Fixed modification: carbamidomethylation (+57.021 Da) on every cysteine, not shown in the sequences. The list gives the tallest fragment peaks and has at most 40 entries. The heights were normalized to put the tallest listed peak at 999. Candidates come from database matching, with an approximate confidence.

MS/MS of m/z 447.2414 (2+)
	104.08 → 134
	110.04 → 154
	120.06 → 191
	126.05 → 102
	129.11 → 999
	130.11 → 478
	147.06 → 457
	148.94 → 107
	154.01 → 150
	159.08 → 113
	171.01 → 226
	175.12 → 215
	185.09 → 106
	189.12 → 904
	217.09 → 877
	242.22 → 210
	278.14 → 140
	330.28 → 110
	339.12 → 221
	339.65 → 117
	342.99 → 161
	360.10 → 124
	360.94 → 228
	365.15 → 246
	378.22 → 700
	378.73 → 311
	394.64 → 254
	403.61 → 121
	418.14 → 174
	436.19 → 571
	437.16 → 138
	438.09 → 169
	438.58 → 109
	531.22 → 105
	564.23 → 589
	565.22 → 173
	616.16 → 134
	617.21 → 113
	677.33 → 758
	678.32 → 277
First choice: SELKASMK [0.99]
Modified residues: none
Monoisotopic mass: 892.4688 Da
Precursor mass error: -0.6 ppm
Share of listed intensity explained: 59%
Backbone bonds with an ion: 6 of 7
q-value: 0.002
Observed mass: 892.468 Da
Matched peaks:
- 104.08: immonium M
- 129.11: y1-H2O
- 147.06: y1
- 189.12: a2
- 217.09: b2
- 278.14: y2
- 365.15: y3
- 418.14: y4-H2O
- 436.19: y4
- 437.16: y4 iso1
- 438.09: parent-H2O^2
- 564.23: y5
- 565.22: y5 iso1
- 616.16: b6
- 677.33: y6
- 678.32: y6 iso1

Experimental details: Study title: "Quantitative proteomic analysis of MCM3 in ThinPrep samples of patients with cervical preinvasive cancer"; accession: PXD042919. Sample source (organism): Homo sapiens. Pilot clinical proteomics study testing whether proteins measured in residual ThinPrep cervical cytology samples (notably MCM3 and EVPL) can discriminate women with no lesion (NILM), ASC-US and low-grade lesion or worse (≥LSIL). These runs are the label-free DDA shotgun analyses of individual patient ThinPrep samples, measured in monthly batches on two Orbitrap instruments; targeted PRM was used for quantification. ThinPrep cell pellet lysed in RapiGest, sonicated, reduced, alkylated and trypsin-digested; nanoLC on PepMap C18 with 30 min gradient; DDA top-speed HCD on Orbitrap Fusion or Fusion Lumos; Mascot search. Recorded for this sample: material: cervical cytology cells (ThinPrep liquid-based sample); method: Orbitrap Fusion Lumos, DDA. Enzyme used for proteolysis: trypsin. Fragment masses are of low resolution, good to about 0.5 m/z.